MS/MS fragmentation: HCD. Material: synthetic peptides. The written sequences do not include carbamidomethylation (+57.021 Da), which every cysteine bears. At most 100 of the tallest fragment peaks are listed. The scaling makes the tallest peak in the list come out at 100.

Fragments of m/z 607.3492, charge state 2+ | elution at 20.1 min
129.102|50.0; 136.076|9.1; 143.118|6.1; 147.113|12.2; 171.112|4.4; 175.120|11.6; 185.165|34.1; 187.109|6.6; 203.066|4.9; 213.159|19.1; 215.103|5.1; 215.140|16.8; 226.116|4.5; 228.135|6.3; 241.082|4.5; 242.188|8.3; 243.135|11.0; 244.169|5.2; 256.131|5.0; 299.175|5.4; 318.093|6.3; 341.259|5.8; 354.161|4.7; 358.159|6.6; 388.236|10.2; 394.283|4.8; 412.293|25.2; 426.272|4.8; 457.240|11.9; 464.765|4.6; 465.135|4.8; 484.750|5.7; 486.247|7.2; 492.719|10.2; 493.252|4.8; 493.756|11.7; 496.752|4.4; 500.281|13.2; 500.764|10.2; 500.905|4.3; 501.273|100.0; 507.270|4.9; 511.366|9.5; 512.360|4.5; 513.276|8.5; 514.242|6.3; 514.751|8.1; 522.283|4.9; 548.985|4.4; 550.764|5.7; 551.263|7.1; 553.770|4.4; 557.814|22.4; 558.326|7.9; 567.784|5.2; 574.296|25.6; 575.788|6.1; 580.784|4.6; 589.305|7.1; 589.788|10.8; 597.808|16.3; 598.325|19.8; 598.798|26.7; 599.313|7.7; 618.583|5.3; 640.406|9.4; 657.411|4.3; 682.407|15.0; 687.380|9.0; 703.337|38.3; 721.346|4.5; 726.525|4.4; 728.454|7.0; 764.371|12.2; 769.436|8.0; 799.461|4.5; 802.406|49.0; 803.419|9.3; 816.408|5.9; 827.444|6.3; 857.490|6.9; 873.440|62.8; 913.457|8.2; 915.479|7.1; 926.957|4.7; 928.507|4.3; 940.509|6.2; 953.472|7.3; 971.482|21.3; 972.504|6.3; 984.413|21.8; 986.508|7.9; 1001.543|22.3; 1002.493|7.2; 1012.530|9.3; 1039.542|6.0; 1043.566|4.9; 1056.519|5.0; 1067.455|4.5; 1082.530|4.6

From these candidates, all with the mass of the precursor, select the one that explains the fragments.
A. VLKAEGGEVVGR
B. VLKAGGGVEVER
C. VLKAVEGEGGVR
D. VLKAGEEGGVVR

The answer is VLKAVEGEGGVR, option C. Per candidate, the matched b and y ions number 9 for A, 9 for B, 15 for C and 10 for D.

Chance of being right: 99%
Fragment assignments: 501.273 (y10++); 873.440 (y9+); 802.406 (y8+); 703.337 (y7+); 185.165 (a2+); 574.296 (y6+); 412.293 (b4+); 557.814 (y11++); 1001.543 (y10+); 213.159 (b2+); 175.120 (y1+); 388.236 (y4+); 511.366 (b5+); 640.406 (b6+); 940.509 (b10+); 341.259 (b3+); 394.283 (b4-H2O+)